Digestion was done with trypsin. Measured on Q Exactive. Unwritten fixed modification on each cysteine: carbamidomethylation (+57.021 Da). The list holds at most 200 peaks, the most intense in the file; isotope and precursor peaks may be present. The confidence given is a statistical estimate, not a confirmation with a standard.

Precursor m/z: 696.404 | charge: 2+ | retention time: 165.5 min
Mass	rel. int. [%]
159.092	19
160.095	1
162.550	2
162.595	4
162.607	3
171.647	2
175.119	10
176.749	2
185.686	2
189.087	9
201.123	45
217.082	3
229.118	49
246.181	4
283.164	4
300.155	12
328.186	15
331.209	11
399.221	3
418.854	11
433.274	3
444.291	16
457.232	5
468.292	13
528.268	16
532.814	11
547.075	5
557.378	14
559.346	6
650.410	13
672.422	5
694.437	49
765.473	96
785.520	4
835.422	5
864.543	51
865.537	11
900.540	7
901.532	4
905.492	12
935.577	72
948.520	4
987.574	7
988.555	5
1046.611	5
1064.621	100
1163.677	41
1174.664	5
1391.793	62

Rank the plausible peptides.
DLVEAVAHILGVR, very strong, 99%

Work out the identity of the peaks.
175.119 y1, 331.209 y3, 444.291 y4, 557.378 y5, 694.437 y6, 765.473 y7, 864.543 y8, 935.577 y9, 468.292 y9(2+), 1064.621 y10, 532.814 y10(2+), 1163.677 y11, 229.118 b2, 328.186 b3, 457.232 b4, 528.268 b5, 835.422 b8, 948.520 b9, 1046.611 y10-H2O, 201.123 a2, 1391.793 precursor, 300.155 internal-VEA, 399.221 internal-VEAV

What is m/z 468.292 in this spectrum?
Identity of m/z 468.292: y9(2+) - the last 9 residues (AVAHILGVR), charge 2+.

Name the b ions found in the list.
b2, b3, b4, b5, b8 and b9.